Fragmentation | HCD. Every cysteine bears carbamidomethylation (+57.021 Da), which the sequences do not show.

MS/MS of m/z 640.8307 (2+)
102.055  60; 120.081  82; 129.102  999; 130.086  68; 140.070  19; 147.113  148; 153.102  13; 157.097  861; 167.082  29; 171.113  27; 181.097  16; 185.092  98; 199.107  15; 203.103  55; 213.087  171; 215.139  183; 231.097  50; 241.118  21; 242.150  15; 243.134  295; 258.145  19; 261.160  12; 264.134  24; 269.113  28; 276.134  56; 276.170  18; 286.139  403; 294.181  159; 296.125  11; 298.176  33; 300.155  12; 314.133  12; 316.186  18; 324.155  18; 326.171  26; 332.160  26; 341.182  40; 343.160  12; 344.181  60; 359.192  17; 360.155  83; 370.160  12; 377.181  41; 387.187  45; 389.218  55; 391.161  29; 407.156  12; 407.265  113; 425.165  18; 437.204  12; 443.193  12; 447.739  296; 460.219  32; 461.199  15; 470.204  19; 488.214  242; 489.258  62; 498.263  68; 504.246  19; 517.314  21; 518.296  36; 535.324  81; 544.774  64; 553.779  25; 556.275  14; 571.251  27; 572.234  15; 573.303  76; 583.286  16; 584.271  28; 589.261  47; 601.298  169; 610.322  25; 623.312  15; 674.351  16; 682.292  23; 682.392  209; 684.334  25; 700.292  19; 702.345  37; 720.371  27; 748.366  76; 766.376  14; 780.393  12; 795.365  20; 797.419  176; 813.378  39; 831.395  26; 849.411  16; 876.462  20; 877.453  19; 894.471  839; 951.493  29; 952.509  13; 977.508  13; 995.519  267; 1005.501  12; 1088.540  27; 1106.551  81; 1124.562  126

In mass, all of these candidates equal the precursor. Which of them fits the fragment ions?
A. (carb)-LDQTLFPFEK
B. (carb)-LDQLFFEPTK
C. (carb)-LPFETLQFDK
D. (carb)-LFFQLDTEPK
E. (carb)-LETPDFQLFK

Final answer: E, (carb)-LETPDFQLFK.

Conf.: firm, 99%
Assigned peaks:
- 102.055: immonium E
- 120.081: immonium F
- 129.102: a1
- 130.086: y1-NH3
- 147.113: y1
- 157.097: b1
- 171.113: int. TP-CO
- 181.097: int. TP-H2O
- 185.092: int. PD-CO
- 199.107: int. TP
- 203.103: int. ET-CO
- 213.087: int. PD
- 231.097: int. ET
- 242.150: int. QL
- 258.145: a2
- 261.160: int. LF
- 276.134: int. FQ
- 276.170: y2-H2O
- 286.139: b2
- 294.181: y2
- 296.125: int. TPD-H2O
- 314.133: int. TPD
- 359.192: a3
- 360.155: int. PDF
- 387.187: b3
- 389.218: int. FQL
- 391.161: int. DFQ
- 407.265: y3
- 447.739: y7^2
- 461.199: int. TPDF
- 488.214: int. PDFQ
- 489.258: y8-H2O^2
- 498.263: y8^2
- 504.246: int. DFQL
- 517.314: y4-H2O
- 518.296: y4-NH3
- 535.324: y4
- 553.779: y9-H2O^2
- 601.298: int. PDFQL
- 682.392: y5
- 748.366: int. PDFQLF
- 780.393: y6-NH3
- 797.419: y6
- 876.462: y7-H2O
- 894.471: y7
- 977.508: y8-H2O
- 995.519: y8
- 1106.551: y9-H2O
- 1124.562: y9